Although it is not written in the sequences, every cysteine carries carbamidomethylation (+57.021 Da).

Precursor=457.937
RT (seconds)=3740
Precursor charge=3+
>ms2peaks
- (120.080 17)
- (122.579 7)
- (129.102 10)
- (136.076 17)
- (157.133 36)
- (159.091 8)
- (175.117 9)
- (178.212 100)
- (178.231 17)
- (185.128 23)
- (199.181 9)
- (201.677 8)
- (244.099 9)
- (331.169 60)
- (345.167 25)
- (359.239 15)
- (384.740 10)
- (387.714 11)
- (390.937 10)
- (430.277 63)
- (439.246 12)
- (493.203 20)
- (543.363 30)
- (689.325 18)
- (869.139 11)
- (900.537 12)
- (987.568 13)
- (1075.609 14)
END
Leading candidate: LALSSDK(+114.04)IAALR
Posterior probability: 99%
Elemental formula: C59H106N18O19
Theoretical neutral mass: 1370.7882 Da
Bond coverage: 7 of 11
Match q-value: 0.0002
From protein: COMM domain-containing protein 8 (COMMD8, Q9NX08)
Residues: 126-137
Residues the ladder does not order: L1-A2, L3-S4, D6-K7, A10-L11
Fragment assignments:
- a2, 157.133
- y1, 175.117
- b2, 185.128
- y3, 359.239
- y6-NH3(2+), 384.740
- y4, 430.277
- y5, 543.363
- y7, 900.537
- y8, 987.568

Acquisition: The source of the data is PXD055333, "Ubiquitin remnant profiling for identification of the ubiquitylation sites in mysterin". The sample comes from Homo sapiens. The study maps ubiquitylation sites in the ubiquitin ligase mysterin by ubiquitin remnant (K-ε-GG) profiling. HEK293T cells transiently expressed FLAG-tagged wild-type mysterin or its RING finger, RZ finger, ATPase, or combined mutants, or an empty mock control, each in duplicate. Conditions of this sample: strain: HEK293T; material: cells; extract: K-ε-GG ubiquitin remnant peptide enrichment. Cleaved with trypsin. Note that the data were acquired on Orbitrap Fusion Lumos with HCD fragmentation.